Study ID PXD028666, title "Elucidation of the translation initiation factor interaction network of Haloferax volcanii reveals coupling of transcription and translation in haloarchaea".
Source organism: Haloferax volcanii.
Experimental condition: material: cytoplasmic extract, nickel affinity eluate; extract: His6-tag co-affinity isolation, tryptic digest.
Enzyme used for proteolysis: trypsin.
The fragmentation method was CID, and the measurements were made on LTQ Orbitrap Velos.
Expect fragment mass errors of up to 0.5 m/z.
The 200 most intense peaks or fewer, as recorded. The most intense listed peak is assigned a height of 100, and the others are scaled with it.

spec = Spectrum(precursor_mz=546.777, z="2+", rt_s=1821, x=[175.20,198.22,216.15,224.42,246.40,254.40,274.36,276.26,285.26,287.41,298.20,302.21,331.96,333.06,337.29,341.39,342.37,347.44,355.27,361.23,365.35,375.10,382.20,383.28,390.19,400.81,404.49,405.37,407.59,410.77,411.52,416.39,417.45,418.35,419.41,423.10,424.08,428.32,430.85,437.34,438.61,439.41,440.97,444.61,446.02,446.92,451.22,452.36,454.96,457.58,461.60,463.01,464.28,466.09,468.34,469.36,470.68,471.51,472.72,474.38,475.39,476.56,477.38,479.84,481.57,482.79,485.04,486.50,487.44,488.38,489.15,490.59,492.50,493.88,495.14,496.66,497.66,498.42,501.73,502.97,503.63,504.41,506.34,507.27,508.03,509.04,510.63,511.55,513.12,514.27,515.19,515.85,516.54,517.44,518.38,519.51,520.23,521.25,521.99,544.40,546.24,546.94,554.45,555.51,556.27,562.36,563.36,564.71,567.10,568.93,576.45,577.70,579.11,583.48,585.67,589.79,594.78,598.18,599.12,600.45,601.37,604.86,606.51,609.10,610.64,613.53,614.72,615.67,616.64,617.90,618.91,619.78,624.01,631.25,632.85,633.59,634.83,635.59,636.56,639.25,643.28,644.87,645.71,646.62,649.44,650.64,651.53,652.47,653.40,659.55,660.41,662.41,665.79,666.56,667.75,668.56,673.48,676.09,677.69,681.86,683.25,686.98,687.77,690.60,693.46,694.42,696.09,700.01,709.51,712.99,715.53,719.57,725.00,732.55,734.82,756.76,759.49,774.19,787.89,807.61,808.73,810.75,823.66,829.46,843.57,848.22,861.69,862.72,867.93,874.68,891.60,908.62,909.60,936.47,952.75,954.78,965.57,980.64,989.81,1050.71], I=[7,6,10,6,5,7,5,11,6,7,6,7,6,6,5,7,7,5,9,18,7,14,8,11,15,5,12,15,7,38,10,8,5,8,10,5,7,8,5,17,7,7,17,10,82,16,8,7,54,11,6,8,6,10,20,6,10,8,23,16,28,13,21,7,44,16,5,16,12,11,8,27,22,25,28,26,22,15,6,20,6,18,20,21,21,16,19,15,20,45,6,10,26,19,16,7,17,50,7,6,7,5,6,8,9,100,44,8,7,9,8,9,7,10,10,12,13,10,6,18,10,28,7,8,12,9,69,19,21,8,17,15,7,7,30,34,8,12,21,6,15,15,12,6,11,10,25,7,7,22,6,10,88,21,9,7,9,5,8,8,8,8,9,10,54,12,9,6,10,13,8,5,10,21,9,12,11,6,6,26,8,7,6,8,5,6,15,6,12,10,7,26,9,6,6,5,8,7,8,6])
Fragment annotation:
562.36	y5
454.96	y8++
693.46	y6
563.36	y5 isotope
475.39	y4
908.62	y8
361.23	y3
694.42	y6 isotope
383.28	b4-NH3
909.60	y8 isotope
175.20	y1
544.40	y5-H2O
274.36	y2
Interpretation: LATNMSNSVR
Probability correct: 99%
Close rivals: none in contention
Mods: none; Explained intensity: 13%; Bonds covered: 7 of 9; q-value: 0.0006; Neutral mass: 1091.539 Da